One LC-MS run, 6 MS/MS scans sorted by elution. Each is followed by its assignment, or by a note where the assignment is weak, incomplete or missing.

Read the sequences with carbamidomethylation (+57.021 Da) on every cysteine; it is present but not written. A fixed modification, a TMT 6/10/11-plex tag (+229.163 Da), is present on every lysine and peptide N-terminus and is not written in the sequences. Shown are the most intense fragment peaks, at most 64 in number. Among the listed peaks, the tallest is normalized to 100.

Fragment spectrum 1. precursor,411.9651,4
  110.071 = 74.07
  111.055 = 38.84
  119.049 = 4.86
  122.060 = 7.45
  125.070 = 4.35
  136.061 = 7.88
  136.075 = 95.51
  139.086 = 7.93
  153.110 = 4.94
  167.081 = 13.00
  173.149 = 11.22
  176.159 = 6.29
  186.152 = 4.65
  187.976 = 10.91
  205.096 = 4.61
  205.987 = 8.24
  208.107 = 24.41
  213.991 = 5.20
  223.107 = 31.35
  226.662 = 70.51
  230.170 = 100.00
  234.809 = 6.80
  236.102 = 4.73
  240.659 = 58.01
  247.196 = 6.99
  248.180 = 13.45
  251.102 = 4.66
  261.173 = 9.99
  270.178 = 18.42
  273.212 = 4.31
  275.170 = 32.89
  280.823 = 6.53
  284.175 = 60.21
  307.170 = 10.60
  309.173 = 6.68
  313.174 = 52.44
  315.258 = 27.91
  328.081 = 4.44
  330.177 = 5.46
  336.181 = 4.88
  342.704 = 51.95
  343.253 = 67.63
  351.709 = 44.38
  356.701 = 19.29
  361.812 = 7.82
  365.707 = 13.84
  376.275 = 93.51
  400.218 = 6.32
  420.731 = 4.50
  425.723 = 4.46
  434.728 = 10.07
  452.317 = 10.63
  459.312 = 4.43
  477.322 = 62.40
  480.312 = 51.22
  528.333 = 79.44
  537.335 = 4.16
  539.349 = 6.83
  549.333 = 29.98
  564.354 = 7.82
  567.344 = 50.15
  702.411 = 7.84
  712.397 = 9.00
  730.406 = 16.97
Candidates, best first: {"LHSYSS(+79.97)PSTK": 0.50, "LHSYS(+79.97)SPSTK": 0.45}
The fragments leave the site open.
Annotation, assuming the first: whole tag 230.17, immonium Y 136.08, y1 376.28, immonium H 110.07, b1 343.25, y2 477.32, b3(2+) 284.18, b2(2+) 240.66, b2 480.31, b3 567.34, b3-18(2+) 275.17, int. SY-28 223.11, b3-18 549.33, a1 315.26, b4-18(2+) 356.70, b4 730.41, b4(2+) 365.71, a2 452.32, b4-18 712.40, a4 702.41, y3 564.35, a3 539.35, b5-18(2+) 400.22, int. SY 251.10, y2-18 459.31

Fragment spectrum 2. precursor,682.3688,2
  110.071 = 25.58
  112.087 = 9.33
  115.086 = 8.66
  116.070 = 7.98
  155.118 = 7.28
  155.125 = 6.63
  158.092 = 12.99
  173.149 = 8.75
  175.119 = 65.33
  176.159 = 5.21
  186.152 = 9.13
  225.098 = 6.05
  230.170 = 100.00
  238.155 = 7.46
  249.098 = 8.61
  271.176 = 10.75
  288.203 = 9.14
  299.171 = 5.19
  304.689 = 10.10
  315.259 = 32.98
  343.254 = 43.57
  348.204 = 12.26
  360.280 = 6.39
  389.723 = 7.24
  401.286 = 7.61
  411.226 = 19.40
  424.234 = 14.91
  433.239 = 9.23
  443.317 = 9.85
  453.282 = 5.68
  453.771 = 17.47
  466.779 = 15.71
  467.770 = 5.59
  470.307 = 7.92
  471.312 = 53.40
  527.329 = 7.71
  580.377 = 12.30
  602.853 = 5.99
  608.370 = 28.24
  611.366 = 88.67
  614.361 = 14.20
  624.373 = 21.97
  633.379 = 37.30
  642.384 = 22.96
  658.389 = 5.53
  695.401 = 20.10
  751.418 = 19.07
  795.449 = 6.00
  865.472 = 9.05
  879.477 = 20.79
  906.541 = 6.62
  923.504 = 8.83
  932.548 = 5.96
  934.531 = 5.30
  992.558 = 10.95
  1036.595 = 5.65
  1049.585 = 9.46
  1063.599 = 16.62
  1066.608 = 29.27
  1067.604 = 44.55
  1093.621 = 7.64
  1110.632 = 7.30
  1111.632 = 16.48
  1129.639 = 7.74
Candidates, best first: {"LQHSTS(+79.97)ILR": 0.85, "LQHST(+79.97)SILR": 0.10}
The fragments leave the site open.
Modifications: phosphorylation on S6
Calculated mass: 1362.7224 Da
Order not fixed by the main ion series: T5-S6
Annotation, assuming the first: whole tag 230.17, y1 175.12, b2 471.31, b1 343.25, precursor-98(2+) 633.38, a1 315.26, b3 608.37, immonium H 110.07, b4 695.40, y1-17 158.09, a3 580.38, b4(2+) 348.20, y2-17 271.18, a2 443.32, immonium R-17 112.09, b6-98(2+) 433.24, y2 288.20, b6-98 865.47, y8-98 923.50, y4-98 470.31, y3 401.29, b5-18(2+) 389.72, y7-98 795.45, y6-98 658.39

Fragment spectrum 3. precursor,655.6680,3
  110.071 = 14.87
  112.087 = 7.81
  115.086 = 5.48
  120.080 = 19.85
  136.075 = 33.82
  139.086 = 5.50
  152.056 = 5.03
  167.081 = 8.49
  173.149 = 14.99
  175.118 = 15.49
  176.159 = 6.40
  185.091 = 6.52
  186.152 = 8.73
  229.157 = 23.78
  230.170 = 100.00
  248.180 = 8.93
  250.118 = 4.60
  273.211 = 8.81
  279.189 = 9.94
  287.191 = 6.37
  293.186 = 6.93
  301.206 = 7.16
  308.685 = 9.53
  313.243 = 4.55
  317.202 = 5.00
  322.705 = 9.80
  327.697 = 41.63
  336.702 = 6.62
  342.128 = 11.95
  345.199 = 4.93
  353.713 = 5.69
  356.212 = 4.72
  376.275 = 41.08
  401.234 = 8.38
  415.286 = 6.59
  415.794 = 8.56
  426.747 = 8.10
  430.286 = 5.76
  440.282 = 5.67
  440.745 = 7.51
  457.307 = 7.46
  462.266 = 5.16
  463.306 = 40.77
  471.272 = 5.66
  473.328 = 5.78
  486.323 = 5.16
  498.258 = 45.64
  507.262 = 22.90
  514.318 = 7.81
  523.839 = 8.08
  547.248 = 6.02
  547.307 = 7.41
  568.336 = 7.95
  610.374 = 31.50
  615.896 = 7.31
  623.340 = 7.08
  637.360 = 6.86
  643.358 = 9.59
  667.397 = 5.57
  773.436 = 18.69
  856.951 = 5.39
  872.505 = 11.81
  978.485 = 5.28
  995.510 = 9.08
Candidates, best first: {"ARQS(+79.97)PEDVYFSK": 0.99}
Modifications: phosphorylation on S4
Calculated mass: 1963.9810 Da
Order not fixed by the main ion series: S4-D7
Annotation: whole tag 230.17, b7-98(2+) 498.26, b4-98(2+) 327.70, y1 376.28, y2 463.31, immonium Y 136.08, y3 610.37, b2(2+) 229.16, immonium F 120.08, y4 773.44, int. PED 342.13, y5 872.51, b7-98 995.51, a1 273.21, b3-17 568.34, immonium R-17 112.09, b6-98(2+) 440.75, b2 457.31, b1 301.21, b3(2+) 293.19, b7(2+) 547.25, b2-17 440.28

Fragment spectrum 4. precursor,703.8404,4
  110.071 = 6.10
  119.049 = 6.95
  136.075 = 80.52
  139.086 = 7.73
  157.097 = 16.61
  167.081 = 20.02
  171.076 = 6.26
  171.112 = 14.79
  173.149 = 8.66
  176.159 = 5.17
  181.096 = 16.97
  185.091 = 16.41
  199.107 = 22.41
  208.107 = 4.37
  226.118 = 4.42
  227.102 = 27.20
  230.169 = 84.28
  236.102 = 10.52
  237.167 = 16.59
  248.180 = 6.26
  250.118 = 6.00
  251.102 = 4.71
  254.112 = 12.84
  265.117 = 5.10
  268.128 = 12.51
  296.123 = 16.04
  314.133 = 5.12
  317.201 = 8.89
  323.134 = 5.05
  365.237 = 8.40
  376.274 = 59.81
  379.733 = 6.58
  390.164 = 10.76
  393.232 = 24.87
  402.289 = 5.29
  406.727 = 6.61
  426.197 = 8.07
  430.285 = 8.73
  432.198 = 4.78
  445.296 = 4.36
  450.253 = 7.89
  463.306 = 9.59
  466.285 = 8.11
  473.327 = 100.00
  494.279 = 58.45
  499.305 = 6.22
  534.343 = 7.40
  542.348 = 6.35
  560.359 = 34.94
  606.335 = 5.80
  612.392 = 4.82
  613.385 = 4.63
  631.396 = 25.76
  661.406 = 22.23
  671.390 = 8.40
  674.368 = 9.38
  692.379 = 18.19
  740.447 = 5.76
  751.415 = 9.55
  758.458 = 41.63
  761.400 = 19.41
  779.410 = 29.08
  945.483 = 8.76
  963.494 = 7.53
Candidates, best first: {"YTPTSPSYS(+79.97)PSSPEYTPTSPK": 0.35, "YTPTSPSYSPSS(+79.97)PEYTPTSPK": 0.30, "YTPTSPSYSPSSPEYT(+79.97)PTSPK": 0.15, "YTPTSPSYSPS(+79.97)SPEYTPTSPK": 0.05}
The fragments leave the site open.
Annotation, assuming the first: y2 473.33, whole tag 230.17, immonium Y 136.08, y1 376.27, b2 494.28, y5 758.46, y3 560.36, b5 779.41, int. PE 227.10, b1 393.23, int. TP 199.11, y4 661.41, int. SP-18 167.08, b5-18 761.40, b4 692.38, int. TP-18 181.10, int. SP-28 157.10, y2(2+) 237.17, int. SP 185.09, int. SPE-18 296.12, int. TP-28 171.11, int. PEY 390.16, a5 751.42, b4-18 674.37, b7-18 945.48, a1 365.24, a2 466.29, b7 963.49, y5(2+) 379.73, y3-18 542.35, y5-18 740.45, int. SPE 314.13, int. YT 265.12, int. SY 251.10

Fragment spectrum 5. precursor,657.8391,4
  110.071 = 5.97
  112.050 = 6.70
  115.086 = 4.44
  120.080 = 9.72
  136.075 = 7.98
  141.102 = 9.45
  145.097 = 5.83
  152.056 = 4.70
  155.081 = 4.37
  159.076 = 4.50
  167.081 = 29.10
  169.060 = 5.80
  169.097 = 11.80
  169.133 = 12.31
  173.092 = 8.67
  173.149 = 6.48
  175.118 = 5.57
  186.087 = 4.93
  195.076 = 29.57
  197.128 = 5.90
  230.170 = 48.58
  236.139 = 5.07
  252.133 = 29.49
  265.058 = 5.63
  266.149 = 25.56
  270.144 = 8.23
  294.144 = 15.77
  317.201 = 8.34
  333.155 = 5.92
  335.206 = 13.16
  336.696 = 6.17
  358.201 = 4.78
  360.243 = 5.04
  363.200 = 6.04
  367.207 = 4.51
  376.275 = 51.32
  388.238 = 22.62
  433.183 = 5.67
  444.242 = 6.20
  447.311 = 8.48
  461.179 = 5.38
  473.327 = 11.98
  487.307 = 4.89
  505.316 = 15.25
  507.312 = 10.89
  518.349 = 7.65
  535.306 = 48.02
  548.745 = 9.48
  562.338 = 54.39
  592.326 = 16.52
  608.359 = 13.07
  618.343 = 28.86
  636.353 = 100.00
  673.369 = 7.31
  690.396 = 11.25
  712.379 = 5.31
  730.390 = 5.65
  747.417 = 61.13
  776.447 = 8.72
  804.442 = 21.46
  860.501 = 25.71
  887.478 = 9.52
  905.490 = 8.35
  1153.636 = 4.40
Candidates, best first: {"SAFTPATATGSS(+79.97)PSPVLGQGEK": 0.40, "SAFTPATATGSSPS(+79.97)PVLGQGEK": 0.35, "SAFTPATAT(+79.97)GSSPSPVLGQGEK": 0.10, "SAFTPATATGS(+79.97)SPSPVLGQGEK": 0.10}
The fragments leave the site open.
Annotation, assuming the first: b4 636.35, y5 747.42, y3 562.34, y1 376.28, whole tag 230.17, b3 535.31, int. TPA-18 252.13, b4-18 618.34, y6 860.50, b2 388.24, b6 804.44, y2 505.32, a4 608.36, int. PV-28 169.13, int. PA 169.10, y4 690.40, a3 507.31, immonium F 120.08, b7-18 887.48, int. PA-28 141.10, a6 776.45, int. AT 173.09, b7 905.49, b1 317.20, int. TPA 270.14, y4-17 673.37, y4-18(2+) 336.70, int. PV 197.13, int. AT-28 145.10, y5-17 730.39, int. S(+79.97)P 265.06, a2 360.24, int. GQ 186.09, y2-18 487.31, int. TG 159.08, int. AT-18 155.08

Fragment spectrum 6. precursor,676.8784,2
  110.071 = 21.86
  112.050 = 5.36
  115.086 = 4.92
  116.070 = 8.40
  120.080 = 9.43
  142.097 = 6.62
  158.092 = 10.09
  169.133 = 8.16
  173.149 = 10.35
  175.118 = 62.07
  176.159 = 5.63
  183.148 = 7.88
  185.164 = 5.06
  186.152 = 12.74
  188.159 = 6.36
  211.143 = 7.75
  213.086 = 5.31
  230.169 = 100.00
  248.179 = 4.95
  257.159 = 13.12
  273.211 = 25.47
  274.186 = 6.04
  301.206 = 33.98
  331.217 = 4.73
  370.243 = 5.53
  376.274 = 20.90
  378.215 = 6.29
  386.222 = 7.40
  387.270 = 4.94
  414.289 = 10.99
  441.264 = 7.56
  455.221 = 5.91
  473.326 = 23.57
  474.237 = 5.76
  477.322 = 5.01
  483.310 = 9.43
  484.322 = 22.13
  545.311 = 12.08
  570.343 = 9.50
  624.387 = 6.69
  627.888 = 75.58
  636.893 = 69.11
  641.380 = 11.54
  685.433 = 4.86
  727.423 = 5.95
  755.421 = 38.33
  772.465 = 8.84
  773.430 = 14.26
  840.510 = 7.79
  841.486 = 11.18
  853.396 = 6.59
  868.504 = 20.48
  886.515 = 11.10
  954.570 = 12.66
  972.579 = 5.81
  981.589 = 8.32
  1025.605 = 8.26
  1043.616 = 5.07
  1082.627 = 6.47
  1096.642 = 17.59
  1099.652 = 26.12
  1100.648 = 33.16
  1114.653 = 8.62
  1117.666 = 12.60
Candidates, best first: {"AIS(+79.97)SANLLVR": 0.95}
Modifications: phosphorylation on S3
Calculated mass: 1351.7428 Da
Order not fixed by the main ion series: A5-N6
Annotation: whole tag 230.17, precursor-98(2+) 627.89, y1 175.12, b6-98 755.42, b1 301.21, a1 273.21, b7-98 868.50, y2-17 257.16, y9-98 954.57, b5-98 641.38, y8-98 841.49, b2 414.29, y1-17 158.09, b4-98 570.34, b3-98 483.31, y7 772.47, b8-98 981.59, b6 853.40, y2 274.19, y3-17 370.24, y3 387.27, y6 685.43

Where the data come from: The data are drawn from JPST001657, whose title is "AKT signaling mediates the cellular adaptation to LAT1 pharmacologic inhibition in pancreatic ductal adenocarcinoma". The sample originates from Homo sapiens. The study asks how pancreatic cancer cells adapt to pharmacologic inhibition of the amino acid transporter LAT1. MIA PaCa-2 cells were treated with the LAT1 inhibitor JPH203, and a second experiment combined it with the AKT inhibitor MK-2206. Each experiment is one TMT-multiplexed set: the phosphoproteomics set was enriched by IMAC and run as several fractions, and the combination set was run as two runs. The peptides come from proteins digested with trypsin. Acquisition instrument: Q Exactive.